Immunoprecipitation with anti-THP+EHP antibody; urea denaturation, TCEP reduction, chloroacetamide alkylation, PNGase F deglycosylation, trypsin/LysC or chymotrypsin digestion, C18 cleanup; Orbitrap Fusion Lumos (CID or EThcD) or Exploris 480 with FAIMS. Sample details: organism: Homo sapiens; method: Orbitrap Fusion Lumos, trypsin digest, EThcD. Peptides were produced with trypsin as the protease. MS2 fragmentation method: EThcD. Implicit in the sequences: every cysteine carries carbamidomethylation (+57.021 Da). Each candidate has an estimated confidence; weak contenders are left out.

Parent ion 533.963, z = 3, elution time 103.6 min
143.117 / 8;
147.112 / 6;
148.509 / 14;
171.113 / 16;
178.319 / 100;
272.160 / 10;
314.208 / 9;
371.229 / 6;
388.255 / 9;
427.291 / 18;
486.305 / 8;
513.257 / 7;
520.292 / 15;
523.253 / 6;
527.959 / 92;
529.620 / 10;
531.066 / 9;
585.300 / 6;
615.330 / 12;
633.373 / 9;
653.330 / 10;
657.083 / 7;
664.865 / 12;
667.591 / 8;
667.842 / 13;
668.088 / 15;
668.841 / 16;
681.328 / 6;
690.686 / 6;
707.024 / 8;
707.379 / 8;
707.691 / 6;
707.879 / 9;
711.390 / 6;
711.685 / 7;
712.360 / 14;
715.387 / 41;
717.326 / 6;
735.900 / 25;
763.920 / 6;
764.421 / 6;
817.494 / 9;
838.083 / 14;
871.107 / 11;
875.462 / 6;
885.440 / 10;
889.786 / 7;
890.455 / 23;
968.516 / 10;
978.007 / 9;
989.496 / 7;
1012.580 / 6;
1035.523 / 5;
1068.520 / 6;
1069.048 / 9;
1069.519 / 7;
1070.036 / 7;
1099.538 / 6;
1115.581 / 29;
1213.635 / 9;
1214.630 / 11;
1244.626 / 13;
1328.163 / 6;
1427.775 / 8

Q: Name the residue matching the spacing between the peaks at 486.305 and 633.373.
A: Gap of 147.068 observed, consistent with residue mass 147.068 for phenylalanine (F).

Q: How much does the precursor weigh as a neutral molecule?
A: M = (m/z − 1.00728) × 3 = 1598.867 Da.

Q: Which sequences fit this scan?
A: GLTVSDHGAIFELIK
Chance of being right: 0.99
Other possibilities: none found

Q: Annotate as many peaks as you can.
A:
143.117,a2+
147.112,y1+
171.113,b2+
272.160,b3+
314.208,internal LTV
371.229,b4+
388.255,c4+
486.305,z4+
527.959,precursor-H2O+++
615.330,y11++
633.373,z5+
664.865,y12++
707.379,z13++
707.879,z13++ 13C
715.387,y13++
735.900,c14++
763.920,z14++
764.421,z14++ 13C
817.494,z7+
968.516,c10+
1012.580,z9+H+
1115.581,c11+
1213.635,z11+
1214.630,z11+ 13C
1244.626,c12+

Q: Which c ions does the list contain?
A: c4, c10, c11, c12 and c14.

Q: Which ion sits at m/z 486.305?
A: m/z 486.305: z4+, the last 4 residues (ELIK), charge 1+.

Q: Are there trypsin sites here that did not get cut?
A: No site was missed.

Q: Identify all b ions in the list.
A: b2, b3 and b4.